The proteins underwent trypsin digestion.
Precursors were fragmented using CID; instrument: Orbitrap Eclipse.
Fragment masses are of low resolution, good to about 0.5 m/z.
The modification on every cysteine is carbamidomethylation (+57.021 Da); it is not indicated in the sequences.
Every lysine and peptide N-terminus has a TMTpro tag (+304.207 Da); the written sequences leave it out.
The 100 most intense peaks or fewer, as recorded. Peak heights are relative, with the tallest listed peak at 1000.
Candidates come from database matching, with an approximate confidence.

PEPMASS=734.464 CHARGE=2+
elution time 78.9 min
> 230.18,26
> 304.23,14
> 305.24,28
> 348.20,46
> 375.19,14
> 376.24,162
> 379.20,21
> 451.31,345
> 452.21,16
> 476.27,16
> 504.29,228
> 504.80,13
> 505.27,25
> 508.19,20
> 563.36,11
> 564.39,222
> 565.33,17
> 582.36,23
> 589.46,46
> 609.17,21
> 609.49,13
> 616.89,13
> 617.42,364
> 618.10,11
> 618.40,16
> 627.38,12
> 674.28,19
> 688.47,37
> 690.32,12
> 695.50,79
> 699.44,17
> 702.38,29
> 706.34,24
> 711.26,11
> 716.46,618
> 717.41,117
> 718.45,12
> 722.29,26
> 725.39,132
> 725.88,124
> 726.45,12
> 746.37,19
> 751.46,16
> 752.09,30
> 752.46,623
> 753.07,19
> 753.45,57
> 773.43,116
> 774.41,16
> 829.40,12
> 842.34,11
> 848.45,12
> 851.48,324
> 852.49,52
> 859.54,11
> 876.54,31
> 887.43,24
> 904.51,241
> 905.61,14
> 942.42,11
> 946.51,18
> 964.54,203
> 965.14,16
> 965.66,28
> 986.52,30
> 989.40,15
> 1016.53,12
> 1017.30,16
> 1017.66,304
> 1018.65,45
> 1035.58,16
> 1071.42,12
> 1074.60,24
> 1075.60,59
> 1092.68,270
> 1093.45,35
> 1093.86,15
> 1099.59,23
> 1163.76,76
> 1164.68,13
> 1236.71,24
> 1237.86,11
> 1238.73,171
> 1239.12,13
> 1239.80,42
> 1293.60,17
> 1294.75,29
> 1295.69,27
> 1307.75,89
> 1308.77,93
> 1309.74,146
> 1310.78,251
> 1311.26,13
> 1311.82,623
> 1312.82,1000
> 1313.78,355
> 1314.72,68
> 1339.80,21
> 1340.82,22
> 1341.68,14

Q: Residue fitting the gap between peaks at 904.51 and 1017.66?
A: With a residue mass of 113.08, leucine or isoleucine (L/I) matches the gap of 113.15.

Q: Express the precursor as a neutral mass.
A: Multiplying (m/z − 1.00728) by 2 gives a neutral mass of 1466.913 Da.

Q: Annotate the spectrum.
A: y1 451.31, y2 564.39, y3 695.50, y4 752.46, y5 851.48, y6 964.54, y7 1092.68, b1 376.24, b2 504.29, b3 617.42, b4 716.46, b5 773.43, b6 904.51, b7 1017.66, y7-17 1075.60, b6-17 887.43, a1 348.20, a3 589.46, a4 688.47, a6 876.54, precursor-18^2 725.39, y1 13C 452.21, y2 13C 565.33, b4 13C 717.41, b5 13C 774.41, y5 13C 852.49, b6 13C 905.61, b7 13C 1018.65

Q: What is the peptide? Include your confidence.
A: AQLVGMLK, probability 0.99

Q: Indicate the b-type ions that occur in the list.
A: b1, b2, b3, b4, b5, b6 and b7.

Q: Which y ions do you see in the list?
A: y1, y2, y3, y4, y5, y6 and y7.

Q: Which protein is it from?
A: Putative tellurium resistance protein (KY5_7943c, A0A291QML5), residues 38 to 45.